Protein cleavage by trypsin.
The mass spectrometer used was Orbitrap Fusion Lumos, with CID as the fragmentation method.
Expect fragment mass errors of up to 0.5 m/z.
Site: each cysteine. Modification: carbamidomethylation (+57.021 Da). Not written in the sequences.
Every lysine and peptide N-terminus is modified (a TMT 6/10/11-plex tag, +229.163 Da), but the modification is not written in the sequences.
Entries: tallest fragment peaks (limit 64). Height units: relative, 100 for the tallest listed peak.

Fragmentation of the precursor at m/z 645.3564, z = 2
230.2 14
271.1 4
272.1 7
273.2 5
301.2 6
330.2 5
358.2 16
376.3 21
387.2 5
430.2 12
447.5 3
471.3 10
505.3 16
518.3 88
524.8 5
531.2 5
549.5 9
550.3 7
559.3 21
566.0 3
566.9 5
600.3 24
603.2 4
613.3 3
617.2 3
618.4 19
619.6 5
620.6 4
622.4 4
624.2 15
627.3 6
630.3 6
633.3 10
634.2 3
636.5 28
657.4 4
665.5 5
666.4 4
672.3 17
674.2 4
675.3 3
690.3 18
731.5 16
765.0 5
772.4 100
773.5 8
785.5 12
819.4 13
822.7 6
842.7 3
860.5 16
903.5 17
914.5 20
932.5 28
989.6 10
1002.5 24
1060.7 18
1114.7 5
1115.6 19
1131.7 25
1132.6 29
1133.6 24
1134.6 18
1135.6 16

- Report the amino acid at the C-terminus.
  Arginine, written R.

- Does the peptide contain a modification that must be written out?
  Negative.

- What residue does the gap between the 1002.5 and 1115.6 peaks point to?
  The gap comes to 113.1. The residue that fits is leucine or isoleucine (L/I), residue mass 113.1.

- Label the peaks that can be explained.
  387.2: y3
518.3: y4
633.3: y5
690.3: y6
819.4: y7
932.5: y8
358.2: b1
471.3: b2
600.3: b3
657.4: b4
772.4: b5
903.5: b6
1002.5: b7
1115.6: b8
271.1: y2-NH3
672.3: y6-H2O
914.5: y8-H2O
330.2: a1
636.5: precursor-H2O++
634.2: y5 iso1
773.5: b5 iso1

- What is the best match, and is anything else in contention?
  QLEGDMVLR
Posterior probability: 0.99

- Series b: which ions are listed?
  b1, b2, b3, b4, b5, b6, b7 and b8.

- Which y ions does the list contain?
  y3, y4, y5, y6, y7 and y8.

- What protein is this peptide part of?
  3-hydroxyanthranilate 3,4-dioxygenase (Haao, P46953), residues 57 to 65.

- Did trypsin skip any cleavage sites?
  None were missed.